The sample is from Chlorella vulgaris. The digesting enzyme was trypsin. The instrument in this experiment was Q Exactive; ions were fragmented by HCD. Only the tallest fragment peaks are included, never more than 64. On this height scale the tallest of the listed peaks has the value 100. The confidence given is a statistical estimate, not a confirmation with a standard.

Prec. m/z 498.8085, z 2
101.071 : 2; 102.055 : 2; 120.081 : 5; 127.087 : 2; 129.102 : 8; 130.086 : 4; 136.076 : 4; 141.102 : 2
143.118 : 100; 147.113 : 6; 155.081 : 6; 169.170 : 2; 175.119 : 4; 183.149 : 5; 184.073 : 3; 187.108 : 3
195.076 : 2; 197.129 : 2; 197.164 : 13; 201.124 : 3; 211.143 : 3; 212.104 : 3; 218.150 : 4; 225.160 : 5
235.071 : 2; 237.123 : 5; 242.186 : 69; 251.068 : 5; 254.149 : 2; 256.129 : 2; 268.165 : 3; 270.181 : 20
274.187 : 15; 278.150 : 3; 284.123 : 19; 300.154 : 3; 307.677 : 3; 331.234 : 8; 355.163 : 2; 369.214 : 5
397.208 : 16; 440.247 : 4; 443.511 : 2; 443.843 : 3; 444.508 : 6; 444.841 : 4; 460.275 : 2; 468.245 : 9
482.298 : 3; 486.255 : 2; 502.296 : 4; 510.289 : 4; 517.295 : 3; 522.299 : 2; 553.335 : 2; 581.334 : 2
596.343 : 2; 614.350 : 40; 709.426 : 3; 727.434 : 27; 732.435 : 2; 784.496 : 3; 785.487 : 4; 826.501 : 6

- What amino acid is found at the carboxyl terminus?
  Residue: lysine (K).

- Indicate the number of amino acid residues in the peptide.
  A total of 9 residues.

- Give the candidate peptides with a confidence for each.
    (+57.02)-LVLPGELAK, probability 85%

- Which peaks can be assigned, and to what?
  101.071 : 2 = unknown; 102.055 : 2 = immonium E; 120.081 : 5 = unknown; 127.087 : 2 = internal PG-CO; 129.102 : 8 = y1-H2O; 130.086 : 4 = y1-NH3; 136.076 : 4 = unknown; 141.102 : 2 = unknown
143.118 : 100 = a1; 147.113 : 6 = y1; 155.081 : 6 = internal PG; 169.170 : 2 = unknown; 175.119 : 4 = unknown; 183.149 : 5 = internal LP-CO; 184.073 : 3 = unknown; 187.108 : 3 = unknown
195.076 : 2 = unknown; 197.129 : 2 = unknown; 197.164 : 13 = unknown; 201.124 : 3 = y2-NH3; 211.143 : 3 = internal LP; 212.104 : 3 = unknown; 218.150 : 4 = y2; 225.160 : 5 = unknown
235.071 : 2 = unknown; 237.123 : 5 = unknown; 242.186 : 69 = a2; 251.068 : 5 = unknown; 254.149 : 2 = unknown; 256.129 : 2 = unknown; 268.165 : 3 = internal LPG; 270.181 : 20 = b2
274.187 : 15 = unknown; 278.150 : 3 = unknown; 284.123 : 19 = internal PGE; 300.154 : 3 = internal GEL; 307.677 : 3 = y6++; 331.234 : 8 = y3; 355.163 : 2 = unknown; 369.214 : 5 = unknown
397.208 : 16 = internal LPGE; 440.247 : 4 = unknown; 443.511 : 2 = unknown; 443.843 : 3 = unknown; 444.508 : 6 = unknown; 444.841 : 4 = unknown; 460.275 : 2 = y4; 468.245 : 9 = internal PGELA
482.298 : 3 = unknown; 486.255 : 2 = unknown; 502.296 : 4 = unknown; 510.289 : 4 = unknown; 517.295 : 3 = y5; 522.299 : 2 = unknown; 553.335 : 2 = unknown; 581.334 : 2 = unknown
596.343 : 2 = y6-H2O; 614.350 : 40 = y6; 709.426 : 3 = y7-H2O; 727.434 : 27 = y7; 732.435 : 2 = unknown; 784.496 : 3 = unknown; 785.487 : 4 = unknown; 826.501 : 6 = y8

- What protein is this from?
  Histone H2B (D9Q98_005682, A0A9D4TMB3), residues 100 to 108; the same sequence is also encoded elsewhere (other genes: 2).